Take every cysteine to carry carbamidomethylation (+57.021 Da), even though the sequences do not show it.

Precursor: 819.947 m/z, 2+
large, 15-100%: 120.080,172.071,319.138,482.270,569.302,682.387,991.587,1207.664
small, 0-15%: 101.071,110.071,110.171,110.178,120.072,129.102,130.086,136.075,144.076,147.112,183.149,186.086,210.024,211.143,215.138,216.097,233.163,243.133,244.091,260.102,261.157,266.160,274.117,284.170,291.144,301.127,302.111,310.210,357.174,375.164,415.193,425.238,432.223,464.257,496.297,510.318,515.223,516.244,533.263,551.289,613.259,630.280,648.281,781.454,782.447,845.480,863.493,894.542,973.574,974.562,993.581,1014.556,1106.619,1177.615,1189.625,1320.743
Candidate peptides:
1. NGFITDPIVLSPTHK (99%)
Molecular formula: C75H119N19O22
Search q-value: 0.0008
Protein: Inosine-5'-monophosphate dehydrogenase (impdh, Q54QQ0)
Residues: 118-132
Residues whose order the peaks leave open: N1-G2, P12-T13
Fragment annotation:
imm. H	110.07
imm. F	120.08
y1-H2O	129.10
y1-NH3	130.09
a2	144.08
y1	147.11
b2	172.07
PI-CO internal	183.15
PI internal	211.14
IT internal	215.14
FI-CO internal	233.16
FI internal	261.16
y2-H2O	266.16
y2	284.17
a3	291.14
b3-H2O	301.13
b3-NH3	302.11
PIV internal	310.21
b3	319.14
b4-NH3	415.19
DPIV internal	425.24
b4	432.22
y4-H2O	464.26
y4	482.27
y9++	496.30
b5-NH3	516.24
b5	533.26
y5-H2O	551.29
y5	569.30
b6-H2O	630.28
y6	682.39
y7	781.45
y8	894.54
y9-H2O	973.57
y9-NH3	974.56
y9	991.59
y10	1106.62
y11	1207.66
y12	1320.74

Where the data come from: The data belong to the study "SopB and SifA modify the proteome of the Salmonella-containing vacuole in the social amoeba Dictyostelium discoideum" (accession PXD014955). Species in the dataset: Dictyostelium discoideum and Salmonella enterica subsp. enterica serovar Typhimurium str. 14028S. The study asks how the Salmonella Typhimurium effectors SopB and SifA remodel the Salmonella-containing vacuole in the amoeba Dictyostelium discoideum. Fractions enriched in the vacuoles were isolated from amoebae infected with wild-type, sopB or sifA bacteria and analysed by gel-fractionated shotgun proteomics. Recorded for this sample: fraction: gel slice 5. The proteins underwent trypsin digestion. Instrument: Q Exactive (fragmentation by HCD).